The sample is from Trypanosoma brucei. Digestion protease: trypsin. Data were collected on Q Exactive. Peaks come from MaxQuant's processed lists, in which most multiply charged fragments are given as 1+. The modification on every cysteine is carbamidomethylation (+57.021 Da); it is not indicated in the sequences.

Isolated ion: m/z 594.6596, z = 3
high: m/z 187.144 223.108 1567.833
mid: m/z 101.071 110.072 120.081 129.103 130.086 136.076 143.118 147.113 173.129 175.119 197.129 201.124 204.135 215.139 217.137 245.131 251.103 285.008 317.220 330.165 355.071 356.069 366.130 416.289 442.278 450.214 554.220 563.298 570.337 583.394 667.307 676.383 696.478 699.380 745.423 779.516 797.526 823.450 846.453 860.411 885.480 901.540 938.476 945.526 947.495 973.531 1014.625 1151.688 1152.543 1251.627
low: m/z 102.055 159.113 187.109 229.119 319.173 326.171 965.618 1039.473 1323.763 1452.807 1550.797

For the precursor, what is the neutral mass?
1780.957 Da [(m/z − 1.00728) × 3].

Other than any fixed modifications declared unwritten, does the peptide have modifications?
Yes, modified as follows: deamidation on N9.

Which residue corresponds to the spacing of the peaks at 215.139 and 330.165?
Measured gap 115.026 versus residue mass 115.027: a match to aspartate (D).

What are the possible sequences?
  TLDEATHIN(deam)GSLLVLGK 0.95

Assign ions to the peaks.
imm E 102.055, imm H 110.072, y1-18 129.103, y1-17 130.086, y1 147.113, y3^2 159.113, y2-17 187.109, a2 187.144, b2-18 197.129, y2 204.135, b2 215.139, y3 317.220, b3 330.165, y4 416.289, y9 901.540, y10 1014.625, y11 1151.688, y13 1323.763, y14 1452.807, y15-17 1550.797, y15 1567.833

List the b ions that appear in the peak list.
b2 and b3.

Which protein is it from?
Kinesin-like protein (Tb06.28P18.680, Q585N4), residues 279 to 295.

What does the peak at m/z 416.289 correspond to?
The ion at m/z 416.289 is y4, corresponding to the last 4 residues (VLGK), charge 1+.